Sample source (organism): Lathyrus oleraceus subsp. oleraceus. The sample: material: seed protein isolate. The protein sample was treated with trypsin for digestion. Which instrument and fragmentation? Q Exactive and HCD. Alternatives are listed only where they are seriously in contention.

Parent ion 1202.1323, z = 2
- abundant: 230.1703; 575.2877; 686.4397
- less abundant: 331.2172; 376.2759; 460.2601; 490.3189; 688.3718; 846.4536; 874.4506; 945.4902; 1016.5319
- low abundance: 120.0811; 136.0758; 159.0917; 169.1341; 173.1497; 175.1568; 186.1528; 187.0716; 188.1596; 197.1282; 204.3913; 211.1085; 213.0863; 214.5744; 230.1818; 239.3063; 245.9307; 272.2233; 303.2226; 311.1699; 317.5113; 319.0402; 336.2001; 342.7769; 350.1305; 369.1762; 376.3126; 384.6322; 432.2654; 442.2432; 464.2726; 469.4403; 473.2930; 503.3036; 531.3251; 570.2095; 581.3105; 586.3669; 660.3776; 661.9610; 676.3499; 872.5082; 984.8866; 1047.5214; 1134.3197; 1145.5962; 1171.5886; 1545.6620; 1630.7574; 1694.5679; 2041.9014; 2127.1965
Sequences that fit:
- (+229.16)-TEDLWAALEEGSGEPVNK(+229.16) (high, 99%)
Bond coverage: 12 of 17
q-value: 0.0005
Observed mass: 2402.250 Da
Stretches of unproven order: L8-E9, E10-S12, G13-E14, P15-V16
What each peak is: 575.2877: b3+, 230.1703: whole tag, 686.4397: y4+, 688.3718: b4+, 490.3189: y2+, 376.2759: y1+, 945.4902: b6+, 846.4536: a5+, 874.4506: b5+, 1016.5319: b7+, 331.2172: b1+, 460.2601: b2+, 872.5082: y6+, 432.2654: a2+, 1145.5962: y9+, 303.2226: a1+, 660.3776: a4+, 159.0917: immonium W, 473.2930: y2-NH3+, 169.1341: int(PV-CO), 197.1282: int(PV), 311.1699: int(PVN), 442.2432: int(LWAA), 187.0716: int(EG)